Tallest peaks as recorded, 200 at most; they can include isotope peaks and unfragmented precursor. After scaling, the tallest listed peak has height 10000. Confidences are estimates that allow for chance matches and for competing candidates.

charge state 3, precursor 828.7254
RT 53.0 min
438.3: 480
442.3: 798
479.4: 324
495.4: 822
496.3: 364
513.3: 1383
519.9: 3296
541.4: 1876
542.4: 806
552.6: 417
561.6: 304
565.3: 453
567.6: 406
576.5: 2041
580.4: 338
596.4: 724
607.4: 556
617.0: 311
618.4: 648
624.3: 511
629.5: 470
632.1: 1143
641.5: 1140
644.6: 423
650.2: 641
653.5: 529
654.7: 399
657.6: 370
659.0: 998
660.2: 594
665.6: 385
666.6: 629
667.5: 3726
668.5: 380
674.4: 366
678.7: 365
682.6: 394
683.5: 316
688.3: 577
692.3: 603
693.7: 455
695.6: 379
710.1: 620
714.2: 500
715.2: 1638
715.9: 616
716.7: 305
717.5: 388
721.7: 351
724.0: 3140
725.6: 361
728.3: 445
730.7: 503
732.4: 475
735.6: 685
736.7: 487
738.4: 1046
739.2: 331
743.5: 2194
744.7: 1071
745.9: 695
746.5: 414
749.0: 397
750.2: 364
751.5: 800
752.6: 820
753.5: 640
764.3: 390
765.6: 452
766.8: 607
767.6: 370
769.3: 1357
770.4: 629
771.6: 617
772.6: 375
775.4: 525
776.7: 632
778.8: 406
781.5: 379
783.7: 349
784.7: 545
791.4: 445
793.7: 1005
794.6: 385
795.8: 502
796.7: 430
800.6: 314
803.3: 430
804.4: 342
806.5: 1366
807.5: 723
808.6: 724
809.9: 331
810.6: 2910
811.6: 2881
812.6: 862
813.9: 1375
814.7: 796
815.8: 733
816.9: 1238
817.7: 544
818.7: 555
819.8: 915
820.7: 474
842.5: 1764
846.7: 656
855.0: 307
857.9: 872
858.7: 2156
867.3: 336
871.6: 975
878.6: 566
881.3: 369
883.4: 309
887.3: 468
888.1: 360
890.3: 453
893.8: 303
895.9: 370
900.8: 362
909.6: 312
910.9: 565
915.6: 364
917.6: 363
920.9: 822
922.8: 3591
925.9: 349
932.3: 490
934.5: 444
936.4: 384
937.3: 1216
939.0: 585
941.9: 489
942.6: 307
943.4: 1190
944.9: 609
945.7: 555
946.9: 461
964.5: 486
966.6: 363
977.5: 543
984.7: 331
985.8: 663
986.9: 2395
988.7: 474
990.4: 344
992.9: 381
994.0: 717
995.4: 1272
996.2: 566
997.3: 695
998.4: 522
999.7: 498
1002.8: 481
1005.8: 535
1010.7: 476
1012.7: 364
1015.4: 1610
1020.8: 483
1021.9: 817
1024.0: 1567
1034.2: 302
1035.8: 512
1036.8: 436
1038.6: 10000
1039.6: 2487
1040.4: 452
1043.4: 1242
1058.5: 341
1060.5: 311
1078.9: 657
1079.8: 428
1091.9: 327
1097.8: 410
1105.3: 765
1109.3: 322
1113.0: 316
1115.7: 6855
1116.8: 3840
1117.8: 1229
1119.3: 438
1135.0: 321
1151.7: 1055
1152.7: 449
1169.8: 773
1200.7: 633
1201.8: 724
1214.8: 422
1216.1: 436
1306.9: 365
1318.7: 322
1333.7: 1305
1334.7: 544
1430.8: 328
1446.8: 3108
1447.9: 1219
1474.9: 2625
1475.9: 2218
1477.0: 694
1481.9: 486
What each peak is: y3 at 438.3, y4 at 495.4, b5 at 513.3, y9(2+) at 519.9, y10(2+) at 576.5, y5 at 596.4, b6 at 641.5, b13(2+) at 667.5, b14(2+) at 724.0, y6 at 743.5, y6 iso1 at 744.7, y7 at 842.5, y15(2+) at 858.7, b17(2+) at 871.6, y17(2+) at 922.8, b9 at 943.4, y18(2+) or b19-18(2+) at 986.9, b19(2+) at 995.4, b20(2+) at 1024.0, y9 at 1038.6, y9 iso1 at 1039.6, b10 at 1058.5, y10 at 1151.7, y10 iso1 at 1152.7, b13 at 1333.7, b13 iso1 at 1334.7, b14 at 1446.8, b14 iso1 at 1447.9
Match: GQNNVQGAC[Propionamide]DM[Oxidation]GALPVVFTGYQK
How sure: 99%
Runners-up: none close
Molecular formula: C106H166N30O35S2
Monoisotopic mass: 2483.1573 Da
Error: -1.2 ppm
Bond coverage: 12 of 22
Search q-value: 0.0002
Measured neutral mass: 2483.154 Da

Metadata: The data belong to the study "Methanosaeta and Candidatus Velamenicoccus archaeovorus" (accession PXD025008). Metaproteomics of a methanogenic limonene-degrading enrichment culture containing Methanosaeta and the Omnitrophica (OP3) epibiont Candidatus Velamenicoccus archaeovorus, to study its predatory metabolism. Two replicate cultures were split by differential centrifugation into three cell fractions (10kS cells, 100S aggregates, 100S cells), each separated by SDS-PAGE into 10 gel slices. Cleavage enzyme: trypsin. The peptide ions were fragmented by CID; the mass spectrometer was LTQ Orbitrap Velos. Fragments were measured at unit resolution, so match them within 0.5 m/z.